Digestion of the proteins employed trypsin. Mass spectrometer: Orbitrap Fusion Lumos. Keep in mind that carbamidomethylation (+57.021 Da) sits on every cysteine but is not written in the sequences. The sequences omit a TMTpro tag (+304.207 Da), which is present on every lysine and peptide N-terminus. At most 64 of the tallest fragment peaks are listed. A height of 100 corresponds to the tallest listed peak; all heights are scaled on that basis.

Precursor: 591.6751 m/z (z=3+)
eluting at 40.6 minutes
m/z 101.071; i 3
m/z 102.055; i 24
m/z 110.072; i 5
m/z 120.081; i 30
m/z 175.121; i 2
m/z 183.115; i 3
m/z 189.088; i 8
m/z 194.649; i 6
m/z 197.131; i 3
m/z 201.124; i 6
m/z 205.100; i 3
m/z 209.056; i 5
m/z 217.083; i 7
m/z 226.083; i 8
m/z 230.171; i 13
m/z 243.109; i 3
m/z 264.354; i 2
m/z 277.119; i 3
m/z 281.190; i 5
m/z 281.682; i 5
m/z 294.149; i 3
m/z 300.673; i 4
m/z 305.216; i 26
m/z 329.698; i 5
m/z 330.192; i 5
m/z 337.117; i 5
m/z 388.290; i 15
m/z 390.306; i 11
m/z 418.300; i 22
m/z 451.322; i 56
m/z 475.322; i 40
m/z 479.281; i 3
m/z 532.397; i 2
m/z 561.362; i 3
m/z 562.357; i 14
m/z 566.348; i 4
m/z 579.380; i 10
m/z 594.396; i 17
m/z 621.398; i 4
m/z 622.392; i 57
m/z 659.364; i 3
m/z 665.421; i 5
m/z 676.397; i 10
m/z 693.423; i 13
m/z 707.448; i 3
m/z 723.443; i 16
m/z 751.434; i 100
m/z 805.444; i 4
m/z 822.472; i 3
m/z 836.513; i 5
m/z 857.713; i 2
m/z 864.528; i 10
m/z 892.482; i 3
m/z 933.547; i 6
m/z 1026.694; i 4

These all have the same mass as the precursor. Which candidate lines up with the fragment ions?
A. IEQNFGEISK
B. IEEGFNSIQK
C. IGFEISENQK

Chosen: C (IGFEISENQK). Matches (b and y ions) = 2 for A, 4 for B and 8 for C.

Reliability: high
Matched peaks:
- y1, 451.32
- y2, 579.38
- y3, 693.42
- y4, 822.47
- b1, 418.30
- b2, 475.32
- b3, 622.39
- b4, 751.43
- y2-NH3, 562.36
- y2-NH3++, 281.68
- y3-NH3, 676.40
- y4-NH3, 805.44
- b6-H2O, 933.55
- a1, 390.31
- a3, 594.40
- a4, 723.44
- internal IS-H2O, 183.12
- internal SE-CO, 189.09
- internal IS, 201.12
- internal GF, 205.10
- internal SE, 217.08
- internal NQ, 243.11
- internal FE, 277.12
- immonium Q, 101.07
- immonium E, 102.06
- immonium F, 120.08
- whole tag, 305.22